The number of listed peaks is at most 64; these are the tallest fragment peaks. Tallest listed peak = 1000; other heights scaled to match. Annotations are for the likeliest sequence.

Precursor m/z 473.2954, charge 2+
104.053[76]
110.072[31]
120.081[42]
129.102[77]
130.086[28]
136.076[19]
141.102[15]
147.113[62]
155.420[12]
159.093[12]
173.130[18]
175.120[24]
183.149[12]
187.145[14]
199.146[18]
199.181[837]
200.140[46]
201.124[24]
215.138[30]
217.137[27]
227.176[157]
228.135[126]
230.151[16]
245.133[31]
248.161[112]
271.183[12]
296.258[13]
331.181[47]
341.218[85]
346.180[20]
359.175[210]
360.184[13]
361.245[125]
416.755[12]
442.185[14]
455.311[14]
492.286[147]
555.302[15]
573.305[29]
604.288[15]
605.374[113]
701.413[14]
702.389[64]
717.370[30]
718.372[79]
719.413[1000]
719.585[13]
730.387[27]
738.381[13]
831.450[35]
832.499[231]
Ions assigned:
104.053	immonium M
129.102	y1-18
130.086	y1-17
147.113	y1
187.145	internal-IT-28
199.181	a2
200.140	internal-IN-28
215.138	internal-IT
217.137	internal-LM-28
227.176	b2
228.135	internal-IN
230.151	y2-18
245.133	internal-LM
248.161	y2
341.218	b3
346.180	internal-MIT
359.175	internal-NLM
361.245	y3
416.755	y7^2
492.286	y4
605.374	y5
702.389	y6-17
719.413	y6
832.499	y7
Candidate: LINLMITK
Estimated confidence: very strong, 99%
Modified residues: none
Elemental formula: C43H80N10O11S
Theoretical neutral mass: 944.5729 Da
Error: +3.6 ppm
Matched intensity: 86%
Order taken from the database: none

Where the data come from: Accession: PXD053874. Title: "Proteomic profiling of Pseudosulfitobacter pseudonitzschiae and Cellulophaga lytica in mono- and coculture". Organisms in this study: Cellulophaga lytica and Pseudosulfitobacter pseudonitzschiae. Conditions of this sample: material: cells from agar colonies; medium: RMAR agar (1.2% agar). Digestion: trypsin. The mass spectrometer used was Orbitrap Exploris 480, with HCD as the fragmentation method.